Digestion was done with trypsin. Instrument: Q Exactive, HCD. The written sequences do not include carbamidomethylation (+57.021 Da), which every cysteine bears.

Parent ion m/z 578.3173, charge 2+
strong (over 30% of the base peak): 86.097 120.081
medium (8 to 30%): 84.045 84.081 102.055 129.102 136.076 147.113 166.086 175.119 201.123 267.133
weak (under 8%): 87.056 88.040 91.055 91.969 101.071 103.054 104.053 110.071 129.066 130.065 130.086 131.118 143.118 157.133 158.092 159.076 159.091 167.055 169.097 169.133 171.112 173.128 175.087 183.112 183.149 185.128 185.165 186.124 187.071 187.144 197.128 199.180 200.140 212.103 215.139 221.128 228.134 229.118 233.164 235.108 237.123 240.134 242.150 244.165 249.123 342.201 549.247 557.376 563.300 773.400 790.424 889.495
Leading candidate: KMVFGINVTF
Conf.: fairly confident
Mods: none
Monoisotopic mass: 1154.6158 Da
Mass error: +3.7 ppm
Backbone bonds with an ion: 4 of 9
Neutral mass: 1154.620 Da
What each peak is: 86.097 [Imm-L/I] | 120.081 [Imm-F] | 84.081 [Imm-K-NH3] | 166.086 [y1] | 267.133 [y2] | 201.123 [VT internal] | 87.056 [Imm-N] | 173.128 [VT-CO internal] | 143.118 [GI-CO internal] | 104.053 [Imm-M] | 790.424 [b7] | 183.112 [VT-H2O internal] | 889.495 [b8] | 171.112 [GI internal] | 249.123 [y2-H2O] | 228.134 [IN internal] | 200.140 [IN-CO internal] | 563.300 [b5] | 773.400 [b7-NH3]